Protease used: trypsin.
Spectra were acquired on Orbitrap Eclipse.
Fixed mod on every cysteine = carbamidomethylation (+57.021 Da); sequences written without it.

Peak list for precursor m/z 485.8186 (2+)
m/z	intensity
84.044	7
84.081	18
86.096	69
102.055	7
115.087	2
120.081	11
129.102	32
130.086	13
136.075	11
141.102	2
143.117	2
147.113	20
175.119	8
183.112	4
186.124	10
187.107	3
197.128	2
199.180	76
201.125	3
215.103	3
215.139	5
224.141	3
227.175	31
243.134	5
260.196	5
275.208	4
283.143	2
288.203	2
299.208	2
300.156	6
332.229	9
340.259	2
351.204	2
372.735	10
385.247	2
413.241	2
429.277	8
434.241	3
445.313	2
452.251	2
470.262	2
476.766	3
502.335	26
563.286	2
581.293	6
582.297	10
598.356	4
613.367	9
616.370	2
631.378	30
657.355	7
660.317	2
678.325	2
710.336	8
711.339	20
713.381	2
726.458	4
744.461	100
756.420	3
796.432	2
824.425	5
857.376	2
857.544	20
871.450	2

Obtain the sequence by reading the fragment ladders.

Charge 2+ and m/z 485.8186 put the neutral mass of the precursor at 969.623 Da.

y series read C-terminus first; origin at water plus a proton (19.018):
y1 147.113: +128.095 = K
y2 275.208: +128.095 = K
y3 332.229: +57.021 = G
y4 445.313: +113.084 = L/I
y5 502.335: +57.022 = G
y6 631.378: +129.043 = E
y7 744.461: +113.083 = L/I
y8 857.544: +113.083 = L/I
Difference between MH+ and the last y ion: 113.09 = L/I

With a proton (1.007) as the starting point, the b ladder from the N-terminus reads:
b2 227.175: +226.168 = a mass that would fit L/I + L/I
b3 340.259: +113.084 = L/I

We match the spectrum to LLLEGLGKK, calculated mass 969.622 Da. The steps do not tell L from I, so the letters chosen there are not shown by the ladders.

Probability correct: 99%
Matched peaks: 84.044 immonium E-H2O; 84.081 immonium K-NH3; 86.096 immonium L/I; 102.055 immonium E; 129.102 y1-H2O; 130.086 y1-NH3; 147.113 y1; 186.124 internal-GK; 199.180 a2; 215.139 internal-LE-CO; 227.175 b2; 243.134 internal-LE; 275.208 y2; 299.208 internal-LGK; 300.156 internal-LEG; 332.229 y3; 340.259 b3; 372.735 y7++; 413.241 internal-LLEG; 429.277 y8++; 445.313 y4; 502.335 y5; 613.367 y6-H2O; 631.378 y6; 744.461 y7; 857.544 y8